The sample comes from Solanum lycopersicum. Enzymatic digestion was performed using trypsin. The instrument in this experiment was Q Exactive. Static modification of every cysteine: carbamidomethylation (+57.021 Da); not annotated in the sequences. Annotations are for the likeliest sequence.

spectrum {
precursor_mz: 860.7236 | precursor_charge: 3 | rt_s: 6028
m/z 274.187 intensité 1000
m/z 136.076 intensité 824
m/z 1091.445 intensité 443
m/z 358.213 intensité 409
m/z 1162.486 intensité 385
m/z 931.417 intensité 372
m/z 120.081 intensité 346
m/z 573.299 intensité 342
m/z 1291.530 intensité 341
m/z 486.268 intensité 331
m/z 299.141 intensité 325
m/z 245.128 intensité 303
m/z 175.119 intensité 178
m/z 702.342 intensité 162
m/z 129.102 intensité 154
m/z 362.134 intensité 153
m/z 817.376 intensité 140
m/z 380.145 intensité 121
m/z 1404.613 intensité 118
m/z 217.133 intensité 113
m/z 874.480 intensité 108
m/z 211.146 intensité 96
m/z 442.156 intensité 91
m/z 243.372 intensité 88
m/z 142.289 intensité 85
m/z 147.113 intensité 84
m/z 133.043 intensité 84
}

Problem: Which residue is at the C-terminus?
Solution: Arginine, i.e. R.

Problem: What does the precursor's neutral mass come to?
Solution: M = (m/z − 1.00728) × 3 = 2579.149 Da.

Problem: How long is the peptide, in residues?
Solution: Its length is 21 residues.

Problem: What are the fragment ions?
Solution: 175.119 -> y1, 274.187 -> y2, 486.268 -> y4, 573.299 -> y5, 702.342 -> y6, 817.376 -> y7, 931.417 -> y8, 1091.445 -> y9, 1162.486 -> y10, 1291.530 -> y11, 1404.613 -> y12, 442.156 -> b3, 299.141 -> a2, 211.146 -> int. LP, 217.133 -> int. PF-CO, 245.128 -> int. PF, 358.213 -> int. LPF, 362.134 -> int. YDT-H2O, 380.145 -> int. YDT, 120.081 -> Imm-F, 133.043 -> Imm-C(cam), 136.076 -> Imm-Y

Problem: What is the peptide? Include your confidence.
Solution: YYDTYLPFLLEACNDESPDVR
P(correct): 0.99

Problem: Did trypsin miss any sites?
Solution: No site was missed.

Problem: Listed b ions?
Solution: b3.

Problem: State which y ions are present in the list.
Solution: y1, y2, y4, y5, y6, y7, y8, y9, y10, y11 and y12.

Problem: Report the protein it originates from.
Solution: TOG domain-containing protein (LOC101262450, A0A3Q7ED56), residues 915 to 935.